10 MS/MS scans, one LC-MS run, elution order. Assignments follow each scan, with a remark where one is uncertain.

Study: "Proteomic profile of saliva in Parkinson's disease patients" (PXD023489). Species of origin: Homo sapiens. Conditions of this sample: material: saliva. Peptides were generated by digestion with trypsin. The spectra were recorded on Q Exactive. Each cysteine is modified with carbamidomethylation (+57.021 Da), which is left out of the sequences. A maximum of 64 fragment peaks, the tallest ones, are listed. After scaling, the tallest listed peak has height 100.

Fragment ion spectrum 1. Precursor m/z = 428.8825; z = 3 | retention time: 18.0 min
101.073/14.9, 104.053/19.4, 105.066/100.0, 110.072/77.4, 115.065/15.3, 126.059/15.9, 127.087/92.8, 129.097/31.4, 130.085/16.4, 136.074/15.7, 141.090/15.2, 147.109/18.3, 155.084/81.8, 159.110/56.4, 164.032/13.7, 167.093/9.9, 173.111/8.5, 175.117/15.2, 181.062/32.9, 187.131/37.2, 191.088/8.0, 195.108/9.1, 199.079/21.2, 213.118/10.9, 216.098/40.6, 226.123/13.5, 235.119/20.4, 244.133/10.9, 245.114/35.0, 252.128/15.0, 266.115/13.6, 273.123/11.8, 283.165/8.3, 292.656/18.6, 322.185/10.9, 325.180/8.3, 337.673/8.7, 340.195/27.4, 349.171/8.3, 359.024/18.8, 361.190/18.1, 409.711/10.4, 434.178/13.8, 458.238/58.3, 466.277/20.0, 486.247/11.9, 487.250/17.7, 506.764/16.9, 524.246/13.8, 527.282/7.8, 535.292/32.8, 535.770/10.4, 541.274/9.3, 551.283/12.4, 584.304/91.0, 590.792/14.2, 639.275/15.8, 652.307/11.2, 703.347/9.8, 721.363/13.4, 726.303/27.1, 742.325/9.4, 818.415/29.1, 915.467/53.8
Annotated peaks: no ion series assigned
Ranking: no peptide assigned

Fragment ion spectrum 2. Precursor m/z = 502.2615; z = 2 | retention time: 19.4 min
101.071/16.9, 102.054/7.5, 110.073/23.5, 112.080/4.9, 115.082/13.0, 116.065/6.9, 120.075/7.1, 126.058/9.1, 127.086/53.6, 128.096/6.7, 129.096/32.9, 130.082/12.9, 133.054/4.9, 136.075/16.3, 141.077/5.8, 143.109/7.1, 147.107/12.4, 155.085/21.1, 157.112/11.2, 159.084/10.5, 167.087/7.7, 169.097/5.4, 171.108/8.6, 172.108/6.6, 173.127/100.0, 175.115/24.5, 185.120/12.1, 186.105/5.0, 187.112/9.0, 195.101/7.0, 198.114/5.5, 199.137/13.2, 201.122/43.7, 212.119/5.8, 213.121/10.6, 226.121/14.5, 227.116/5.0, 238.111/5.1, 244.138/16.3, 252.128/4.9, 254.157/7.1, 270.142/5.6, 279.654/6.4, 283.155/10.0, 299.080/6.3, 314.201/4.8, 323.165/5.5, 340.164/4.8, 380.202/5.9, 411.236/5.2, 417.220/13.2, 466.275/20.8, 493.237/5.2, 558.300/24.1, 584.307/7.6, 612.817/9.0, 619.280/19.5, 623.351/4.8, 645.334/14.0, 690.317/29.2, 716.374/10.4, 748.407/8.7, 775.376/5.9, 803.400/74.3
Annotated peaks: {"417.220": "y4", "619.280": "y6 +SD", "690.317": "y7 +A", "803.400": "y8 +L", "201.122": "b2 +TV", "173.127": "a2", "101.071": "imm(Q)"}
Ranking:
  TVLASDQGGR (confidence 80%)

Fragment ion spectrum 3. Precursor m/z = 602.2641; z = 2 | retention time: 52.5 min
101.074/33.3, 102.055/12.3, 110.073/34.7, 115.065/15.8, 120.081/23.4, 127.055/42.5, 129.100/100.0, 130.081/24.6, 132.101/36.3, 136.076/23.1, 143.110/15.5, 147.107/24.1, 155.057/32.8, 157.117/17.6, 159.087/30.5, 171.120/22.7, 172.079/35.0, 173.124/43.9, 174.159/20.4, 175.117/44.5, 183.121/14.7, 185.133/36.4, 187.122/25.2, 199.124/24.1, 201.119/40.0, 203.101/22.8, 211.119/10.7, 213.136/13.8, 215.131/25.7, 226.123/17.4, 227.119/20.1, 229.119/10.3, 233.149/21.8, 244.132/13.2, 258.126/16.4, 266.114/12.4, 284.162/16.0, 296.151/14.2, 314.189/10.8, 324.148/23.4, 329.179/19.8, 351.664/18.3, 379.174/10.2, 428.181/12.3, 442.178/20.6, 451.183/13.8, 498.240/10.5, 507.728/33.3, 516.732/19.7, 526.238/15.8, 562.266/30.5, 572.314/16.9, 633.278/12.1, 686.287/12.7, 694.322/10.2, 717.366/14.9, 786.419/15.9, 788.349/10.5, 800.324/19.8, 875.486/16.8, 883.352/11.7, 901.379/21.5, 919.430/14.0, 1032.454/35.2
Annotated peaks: {"132.101": "y1 +L", "233.149": "y2 +T", "1032.454": "y10", "516.732": "y10²⁺", "329.179": "y4-H2O", "507.728": "y10-H2O²⁺", "110.073": "imm(H)", "120.081": "imm(F)"}
Ranking:
  GNPGSHFCGGTL (confidence 40%)

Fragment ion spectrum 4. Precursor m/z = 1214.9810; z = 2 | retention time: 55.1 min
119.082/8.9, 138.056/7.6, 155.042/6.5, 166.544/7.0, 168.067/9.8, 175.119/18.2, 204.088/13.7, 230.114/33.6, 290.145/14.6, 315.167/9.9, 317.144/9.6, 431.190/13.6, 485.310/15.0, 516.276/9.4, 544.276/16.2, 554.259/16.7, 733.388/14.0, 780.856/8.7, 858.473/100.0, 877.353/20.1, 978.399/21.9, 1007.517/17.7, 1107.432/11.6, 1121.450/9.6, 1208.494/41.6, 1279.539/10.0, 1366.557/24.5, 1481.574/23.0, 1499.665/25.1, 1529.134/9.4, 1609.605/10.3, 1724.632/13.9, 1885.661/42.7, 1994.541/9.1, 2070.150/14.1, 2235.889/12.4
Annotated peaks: {"175.119": "y1 +R", "290.145": "y2 +D", "554.259": "y4 +TY", "877.353": "y6 +CY", "978.399": "y7 +T", "1107.432": "y8 +E", "1208.494": "y9 +T", "1279.539": "y10 +A", "1366.557": "y11 +S", "1481.574": "y12 +D", "1885.661": "y15 +CDE", "230.114": "b2 +TQ", "317.144": "b3 +S", "431.190": "b4 +N", "544.276": "b5 +I", "516.276": "a5", "315.167": "int(SNI)"}
Ranking:
  TQSNICDEDSATETCYTYDR (confidence 99%)
Mods: only the fixed ones | Bond coverage: 14 of 19 | Residues the ladder does not order: T1-Q2, C6-E8, C15-Y16, T17-Y18

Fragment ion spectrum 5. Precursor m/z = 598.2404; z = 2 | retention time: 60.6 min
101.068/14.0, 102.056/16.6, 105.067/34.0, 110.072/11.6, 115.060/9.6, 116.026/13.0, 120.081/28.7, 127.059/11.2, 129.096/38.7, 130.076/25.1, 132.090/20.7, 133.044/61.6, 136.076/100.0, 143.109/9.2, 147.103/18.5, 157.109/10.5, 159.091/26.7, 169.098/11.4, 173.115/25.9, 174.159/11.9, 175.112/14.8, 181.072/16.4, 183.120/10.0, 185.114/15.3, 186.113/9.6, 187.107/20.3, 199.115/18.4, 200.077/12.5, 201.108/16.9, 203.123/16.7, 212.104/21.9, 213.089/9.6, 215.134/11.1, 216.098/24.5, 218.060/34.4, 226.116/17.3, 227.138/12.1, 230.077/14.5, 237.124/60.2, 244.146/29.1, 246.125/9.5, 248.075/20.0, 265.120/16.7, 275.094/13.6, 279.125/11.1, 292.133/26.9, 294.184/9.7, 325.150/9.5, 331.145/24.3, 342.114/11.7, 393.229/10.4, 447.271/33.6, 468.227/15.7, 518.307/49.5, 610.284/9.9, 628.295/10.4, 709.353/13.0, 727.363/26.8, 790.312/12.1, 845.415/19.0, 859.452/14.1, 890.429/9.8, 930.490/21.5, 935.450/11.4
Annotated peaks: {"292.133": "y2 +CL", "218.060": "b2 +CG", "331.145": "b3 +L", "790.312": "b7", "133.044": "a1", "102.056": "imm(E)"}
Ranking:
  CGLTDNENCL (confidence 45%)

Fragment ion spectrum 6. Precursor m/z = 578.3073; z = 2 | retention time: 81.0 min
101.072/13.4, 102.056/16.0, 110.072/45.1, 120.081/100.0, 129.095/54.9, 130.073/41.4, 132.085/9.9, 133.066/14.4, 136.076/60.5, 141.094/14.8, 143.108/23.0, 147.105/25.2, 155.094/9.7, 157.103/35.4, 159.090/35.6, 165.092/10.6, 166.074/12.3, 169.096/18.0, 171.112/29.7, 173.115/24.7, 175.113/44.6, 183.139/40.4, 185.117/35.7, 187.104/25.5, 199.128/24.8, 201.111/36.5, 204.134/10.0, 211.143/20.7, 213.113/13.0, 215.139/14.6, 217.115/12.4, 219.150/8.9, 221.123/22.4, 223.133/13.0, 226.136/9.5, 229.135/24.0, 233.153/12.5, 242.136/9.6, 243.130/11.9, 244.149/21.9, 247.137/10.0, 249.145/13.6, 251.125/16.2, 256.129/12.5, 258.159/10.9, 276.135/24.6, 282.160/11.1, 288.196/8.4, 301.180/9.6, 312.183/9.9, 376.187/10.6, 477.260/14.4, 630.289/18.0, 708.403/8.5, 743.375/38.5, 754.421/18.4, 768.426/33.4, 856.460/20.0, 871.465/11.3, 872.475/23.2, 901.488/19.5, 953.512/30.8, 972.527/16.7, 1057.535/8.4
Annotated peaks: {"630.289": "y4", "743.375": "y5 +I", "856.460": "y6 +L", "953.512": "y7 +P", "477.260": "y7²⁺", "102.056": "imm(E)", "136.076": "imm(Y)"}
Ranking:
  TTPLIEYYR (confidence 75%)

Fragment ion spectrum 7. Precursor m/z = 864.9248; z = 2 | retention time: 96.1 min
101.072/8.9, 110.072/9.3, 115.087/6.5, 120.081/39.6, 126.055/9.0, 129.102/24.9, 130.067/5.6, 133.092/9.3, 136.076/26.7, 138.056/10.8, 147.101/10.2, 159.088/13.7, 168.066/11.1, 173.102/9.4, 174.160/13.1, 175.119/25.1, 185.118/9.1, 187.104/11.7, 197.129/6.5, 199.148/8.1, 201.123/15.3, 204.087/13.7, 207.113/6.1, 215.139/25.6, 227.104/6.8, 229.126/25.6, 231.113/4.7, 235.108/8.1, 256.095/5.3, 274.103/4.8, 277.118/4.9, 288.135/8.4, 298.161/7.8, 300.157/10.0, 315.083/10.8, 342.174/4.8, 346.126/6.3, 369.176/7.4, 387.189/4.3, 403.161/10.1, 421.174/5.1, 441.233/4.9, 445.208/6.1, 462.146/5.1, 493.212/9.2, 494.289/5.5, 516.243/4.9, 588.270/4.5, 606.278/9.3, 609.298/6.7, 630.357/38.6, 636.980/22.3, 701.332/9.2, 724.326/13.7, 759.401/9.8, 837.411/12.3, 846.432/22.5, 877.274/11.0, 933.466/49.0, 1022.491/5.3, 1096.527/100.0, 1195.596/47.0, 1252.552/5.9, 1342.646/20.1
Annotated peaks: {"175.119": "y1 +R", "630.357": "y6", "759.401": "y7 +E", "846.432": "y8 +S", "933.466": "y9 +S", "1096.527": "y10 +Y", "1195.596": "y11 +V", "300.157": "b3 +LDA", "387.189": "b4 +S", "369.176": "b4-H2O", "516.243": "b5-H2O", "201.123": "a2", "207.113": "int(SF-CO)", "227.104": "int(EP)", "235.108": "int(SF)", "256.095": "int(DAS-H2O)", "274.103": "int(DAS)", "421.174": "int(DASF)", "120.081": "imm(F)", "136.076": "imm(Y)"}
Ranking:
  LDASFVYSSEPSLASR (confidence 99%)
Mods: none | Bond coverage: 9 of 15 | Residues the ladder does not order: L1-A3, P11-S15

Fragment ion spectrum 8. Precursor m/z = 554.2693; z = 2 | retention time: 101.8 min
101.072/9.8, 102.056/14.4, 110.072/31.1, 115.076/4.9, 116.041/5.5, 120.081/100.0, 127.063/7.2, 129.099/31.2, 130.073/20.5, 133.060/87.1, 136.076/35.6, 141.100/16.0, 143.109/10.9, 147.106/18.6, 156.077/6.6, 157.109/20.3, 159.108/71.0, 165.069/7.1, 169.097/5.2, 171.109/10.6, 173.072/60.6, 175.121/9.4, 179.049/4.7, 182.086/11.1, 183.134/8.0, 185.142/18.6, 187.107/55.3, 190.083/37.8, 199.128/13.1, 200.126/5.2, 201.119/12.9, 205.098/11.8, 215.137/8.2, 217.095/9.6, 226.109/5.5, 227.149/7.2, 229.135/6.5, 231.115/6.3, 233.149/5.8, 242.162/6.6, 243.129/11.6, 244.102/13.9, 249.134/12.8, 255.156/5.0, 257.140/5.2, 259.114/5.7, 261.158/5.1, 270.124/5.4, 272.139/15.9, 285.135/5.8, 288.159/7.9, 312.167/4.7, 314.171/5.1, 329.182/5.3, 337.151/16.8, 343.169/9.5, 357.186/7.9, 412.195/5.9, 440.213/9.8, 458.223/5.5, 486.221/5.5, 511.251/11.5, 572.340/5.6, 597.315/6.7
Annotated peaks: {"133.060": "y1 +N", "190.083": "y2 +G", "337.151": "y3 +F", "187.107": "b2 +SV", "458.223": "b5 +VGD", "169.097": "b2-H2O", "440.213": "b5-H2O", "511.251": "b6-H2O", "314.171": "int(ALE)", "102.056": "imm(E)", "120.081": "imm(F)"}
Ranking:
  SVVGDALEFGN (confidence 99%)
Mods: none | Bond coverage: 5 of 10 | Residues the ladder does not order: S1-V2, V3-D5, A6-E8

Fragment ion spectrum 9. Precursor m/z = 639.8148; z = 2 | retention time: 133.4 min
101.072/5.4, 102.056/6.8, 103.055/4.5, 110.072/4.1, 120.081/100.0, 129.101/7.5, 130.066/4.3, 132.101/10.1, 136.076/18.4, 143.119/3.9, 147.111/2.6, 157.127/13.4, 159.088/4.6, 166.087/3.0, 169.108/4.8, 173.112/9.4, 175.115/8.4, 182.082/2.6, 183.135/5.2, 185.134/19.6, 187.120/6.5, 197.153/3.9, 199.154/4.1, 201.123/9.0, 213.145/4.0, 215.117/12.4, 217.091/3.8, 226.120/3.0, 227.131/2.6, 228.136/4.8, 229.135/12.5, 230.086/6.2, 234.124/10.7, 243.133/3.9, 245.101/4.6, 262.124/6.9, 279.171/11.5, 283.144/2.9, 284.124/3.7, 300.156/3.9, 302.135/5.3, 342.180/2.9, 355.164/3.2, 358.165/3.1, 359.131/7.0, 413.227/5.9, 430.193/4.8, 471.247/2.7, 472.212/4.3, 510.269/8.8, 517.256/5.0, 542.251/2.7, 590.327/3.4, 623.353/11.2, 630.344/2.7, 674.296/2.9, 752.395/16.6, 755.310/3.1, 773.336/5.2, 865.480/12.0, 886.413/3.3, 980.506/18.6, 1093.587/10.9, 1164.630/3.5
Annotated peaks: {"132.101": "y1 +L", "279.171": "y2 +F", "302.135": "b3 +VDS", "773.336": "b7", "886.413": "b8 +I", "284.124": "b3-H2O", "755.310": "b7-H2O", "430.193": "int(DSLN)", "102.056": "imm(E)", "120.081": "imm(F)"}
Ranking:
  VDSLNDEINFL (confidence 80%)

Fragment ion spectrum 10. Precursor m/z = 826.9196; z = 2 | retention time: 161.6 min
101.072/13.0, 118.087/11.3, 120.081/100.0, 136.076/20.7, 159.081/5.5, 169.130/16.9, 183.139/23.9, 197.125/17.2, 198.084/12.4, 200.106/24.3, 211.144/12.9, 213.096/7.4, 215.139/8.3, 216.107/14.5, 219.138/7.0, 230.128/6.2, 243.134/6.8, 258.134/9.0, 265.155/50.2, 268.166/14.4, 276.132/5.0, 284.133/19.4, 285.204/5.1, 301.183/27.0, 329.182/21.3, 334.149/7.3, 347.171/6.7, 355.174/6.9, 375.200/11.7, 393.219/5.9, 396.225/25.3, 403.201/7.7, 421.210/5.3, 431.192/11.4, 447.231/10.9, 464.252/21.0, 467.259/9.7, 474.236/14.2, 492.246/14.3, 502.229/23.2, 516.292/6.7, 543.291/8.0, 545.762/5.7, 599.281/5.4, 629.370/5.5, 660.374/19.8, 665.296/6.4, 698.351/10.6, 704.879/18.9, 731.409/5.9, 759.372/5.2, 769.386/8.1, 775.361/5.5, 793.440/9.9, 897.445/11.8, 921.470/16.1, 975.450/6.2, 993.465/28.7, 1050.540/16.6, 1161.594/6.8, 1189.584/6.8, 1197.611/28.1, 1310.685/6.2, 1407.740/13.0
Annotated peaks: no ion series assigned
Ranking: not identified